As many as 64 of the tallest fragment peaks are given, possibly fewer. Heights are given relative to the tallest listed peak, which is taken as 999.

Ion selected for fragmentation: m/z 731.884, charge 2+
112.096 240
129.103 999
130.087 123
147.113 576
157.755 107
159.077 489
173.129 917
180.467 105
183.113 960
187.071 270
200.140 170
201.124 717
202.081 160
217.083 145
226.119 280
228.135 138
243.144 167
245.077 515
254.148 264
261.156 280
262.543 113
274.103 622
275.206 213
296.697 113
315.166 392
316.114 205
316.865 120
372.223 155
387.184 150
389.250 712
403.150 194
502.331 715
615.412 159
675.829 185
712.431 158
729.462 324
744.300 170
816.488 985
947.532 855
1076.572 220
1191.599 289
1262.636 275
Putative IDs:
#1 LSADEMSNILNKK 99%
Modified residues: none; Formula: C61H107N17O22S; Intensity explained: 87%; Bond coverage: 11 of 12; Order taken from the database: L1-S2
Annotation: 129.103 (y1-H2O) | 130.087 (y1-NH3) | 147.113 (y1) | 159.077 (internal SA) | 173.129 (a2) | 183.113 (b2-H2O) | 187.071 (internal AD) | 200.140 (internal NI-CO) | 201.124 (b2) | 202.081 (internal SN) | 217.083 (internal DE-CO) | 228.135 (internal NI) | 243.144 (internal NK) | 245.077 (internal DE) | 254.148 (b3-H2O) | 274.103 (internal SAD) | 275.206 (y2) | 315.166 (internal SNI) | 316.114 (internal ADE) | 372.223 (y3-NH3) | 387.184 (b4) | 389.250 (y3) | 502.331 (y4) | 615.412 (y5) | 712.431 (y6-NH3) | 729.462 (y6) | 816.488 (y7) | 947.532 (y8) | 1076.572 (y9) | 1191.599 (y10) | 1262.636 (y11)

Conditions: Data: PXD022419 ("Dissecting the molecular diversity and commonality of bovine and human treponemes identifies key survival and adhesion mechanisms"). Comparative genomics of bovine digital dermatitis treponemes, human treponemes and a bovine gastrointestinal treponeme, supported by shotgun proteomics of the sequenced strains grown in routine culture. Proteomes were used to confirm expression of genes unique to bovine strains, such as the phosphate utilisation cluster and the mannuronic acid sugar pathway. Experimental condition: organism: Treponema pedis; material: cell pellet. Enzyme: trypsin. The instrument was Q Exactive.